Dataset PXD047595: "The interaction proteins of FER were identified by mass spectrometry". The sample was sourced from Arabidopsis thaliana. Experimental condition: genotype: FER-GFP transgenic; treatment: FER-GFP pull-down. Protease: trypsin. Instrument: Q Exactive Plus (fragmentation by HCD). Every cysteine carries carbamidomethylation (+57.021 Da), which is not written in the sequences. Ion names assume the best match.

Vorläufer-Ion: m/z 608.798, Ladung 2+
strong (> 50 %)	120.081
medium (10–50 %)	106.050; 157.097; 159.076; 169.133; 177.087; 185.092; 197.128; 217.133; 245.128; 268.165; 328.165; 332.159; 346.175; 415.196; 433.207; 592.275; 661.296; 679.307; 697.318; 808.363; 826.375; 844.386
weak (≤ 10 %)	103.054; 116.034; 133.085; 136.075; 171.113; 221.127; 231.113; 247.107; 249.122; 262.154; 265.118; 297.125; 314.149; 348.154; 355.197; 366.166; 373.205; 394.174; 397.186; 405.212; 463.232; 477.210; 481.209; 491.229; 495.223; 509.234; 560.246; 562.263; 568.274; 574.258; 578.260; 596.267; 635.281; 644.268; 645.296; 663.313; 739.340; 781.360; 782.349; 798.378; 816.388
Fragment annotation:
106.050 y1
120.081 immonium F
136.075 immonium Y
157.097 a2
159.076 y2-H2O
169.133 internal PV-CO
171.113 internal VA
177.087 y2
185.092 b2
197.128 internal PV
217.133 internal PF-CO
221.127 internal FT-CO
231.113 internal FT-H2O
245.128 internal PF
247.107 internal TY-H2O
249.122 internal FT
265.118 internal TY
268.165 internal PVA
314.149 b3-H2O
328.165 internal PFT-H2O
332.159 b3
346.175 internal PFT
348.154 internal TYT-H2O
355.197 y4-H2O
366.166 internal TYT
373.205 y4
405.212 a4
415.196 b4-H2O
433.207 b4
568.274 a5
578.260 b5-H2O
596.267 b5
679.307 b6-H2O
697.318 b6
816.388 a7
826.375 b7-H2O
844.386 b7
Call: SPFTYTFPVAS
Match confidence: 99%
Next best: none found
Molecular formula: C59H81N11O17
Monoisotopic mass: 1215.5812 Da
Explained intensity: 81%
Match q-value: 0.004
Order not shown by the fragments: S1-P2, P8-V9